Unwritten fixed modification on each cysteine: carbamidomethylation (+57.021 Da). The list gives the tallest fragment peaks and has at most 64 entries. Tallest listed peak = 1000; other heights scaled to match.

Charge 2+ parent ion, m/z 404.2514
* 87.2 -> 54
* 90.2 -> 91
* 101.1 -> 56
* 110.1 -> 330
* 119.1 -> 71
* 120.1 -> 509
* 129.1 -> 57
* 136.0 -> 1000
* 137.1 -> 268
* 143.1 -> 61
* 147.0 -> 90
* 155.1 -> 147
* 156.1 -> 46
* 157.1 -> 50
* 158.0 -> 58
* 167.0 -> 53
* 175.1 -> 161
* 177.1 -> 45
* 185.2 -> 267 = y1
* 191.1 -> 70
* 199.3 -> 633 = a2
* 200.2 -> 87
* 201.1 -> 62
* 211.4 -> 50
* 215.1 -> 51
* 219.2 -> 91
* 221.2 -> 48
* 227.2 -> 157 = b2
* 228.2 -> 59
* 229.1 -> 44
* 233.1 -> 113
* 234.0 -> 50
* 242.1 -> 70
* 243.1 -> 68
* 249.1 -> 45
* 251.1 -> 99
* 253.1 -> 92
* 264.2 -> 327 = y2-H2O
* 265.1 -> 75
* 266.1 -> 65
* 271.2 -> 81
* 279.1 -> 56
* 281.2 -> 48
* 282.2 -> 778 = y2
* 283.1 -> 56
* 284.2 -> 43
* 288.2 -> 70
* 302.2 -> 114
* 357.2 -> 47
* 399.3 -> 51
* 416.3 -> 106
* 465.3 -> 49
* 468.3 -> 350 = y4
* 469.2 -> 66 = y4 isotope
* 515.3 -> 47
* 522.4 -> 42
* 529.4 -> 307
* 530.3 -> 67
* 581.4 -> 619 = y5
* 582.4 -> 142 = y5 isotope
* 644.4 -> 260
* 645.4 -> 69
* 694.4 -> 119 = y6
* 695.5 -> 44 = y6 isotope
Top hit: LLIGEPR(+10)
Certainty: very strong
PTMs: a heavy SILAC label on R7; Calculated mass: 806.4890 Da; Mass error: -0.9 ppm; Explained intensity: 37%; Protein match: Cleavage stimulation factor subunit 2 tau variant (CSTF2T, Q9H0L4); Protein positions: 390-396

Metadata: Source organism: Homo sapiens. These spectra were measured on Orbitrap Fusion. Fragment masses are of low resolution, good to about 0.5 m/z.